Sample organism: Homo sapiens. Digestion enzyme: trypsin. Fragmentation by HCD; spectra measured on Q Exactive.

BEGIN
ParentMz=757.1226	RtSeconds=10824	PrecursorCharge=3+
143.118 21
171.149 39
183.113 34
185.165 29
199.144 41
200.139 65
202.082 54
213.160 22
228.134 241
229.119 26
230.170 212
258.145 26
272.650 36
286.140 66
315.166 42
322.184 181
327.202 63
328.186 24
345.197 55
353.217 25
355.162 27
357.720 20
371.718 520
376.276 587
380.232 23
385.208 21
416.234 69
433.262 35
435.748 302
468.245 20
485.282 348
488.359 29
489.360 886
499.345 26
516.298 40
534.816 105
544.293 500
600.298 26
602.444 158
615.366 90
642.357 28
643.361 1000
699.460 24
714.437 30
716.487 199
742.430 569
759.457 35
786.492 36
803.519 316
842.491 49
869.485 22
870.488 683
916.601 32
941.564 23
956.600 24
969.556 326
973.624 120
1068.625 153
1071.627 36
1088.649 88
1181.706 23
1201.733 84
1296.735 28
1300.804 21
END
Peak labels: 376.276 -> y1 +K[TMT6plex] | 489.360 -> y2 +L | 602.444 -> y3 +I | 716.487 -> y4 +N | 803.519 -> y5 +S | 916.601 -> y6 +L | 973.624 -> y7 +G | 1088.649 -> y8 +D | 1201.733 -> y9 +L | 1300.804 -> y10 +V | 345.197 -> b1 +[TMT6plex]-D | 416.234 -> b2 +A | 544.293 -> b3 +Q | 643.361 -> b4 +V | 742.430 -> b5 +V | 870.488 -> b6 +Q | 969.556 -> b7 +V | 1068.625 -> b8 +V | 1181.706 -> b9 +L | 1296.735 -> b10 +D | 699.460 -> y4-NH3 | 786.492 -> y5-NH3 | 956.600 -> y7-NH3 | 1071.627 -> y8-NH3 | 516.298 -> a3 | 615.366 -> a4 | 714.437 -> a5 | 842.491 -> a6 | 941.564 -> a7 | 171.149 -> int(VV-CO) | 185.165 -> int(VL-CO) | 199.144 -> int(VV) | 200.139 -> int(QV-CO) | 202.082 -> int(SN) | 213.160 -> int(VL) | 228.134 -> int(QV) | 229.119 -> int(LD) | 258.145 -> int(GLS) | 286.140 -> int(LDG) | 315.166 -> int(LSN) | 327.202 -> int(QVV) | 328.186 -> int(VLD) | 385.208 -> int(VLDG) | 230.170 -> intact tag
Proposed sequence: [TMT6plex]-DAQVVQVVLDGLSNILK[TMT6plex], near certain, 99%
PTMs: a TMT 6/10/11-plex tag on the N-terminus and a TMT 6/10/11-plex tag on K17
Elemental formula: C96[13C]8H179N23[15N]2O30
Calculated monoisotopic mass: 2268.3459 Da
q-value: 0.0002
Protein: Importin subunit alpha-3 (KPNA4, O00629)
Protein positions: 424-440
Measured neutral mass: 2268.346 Da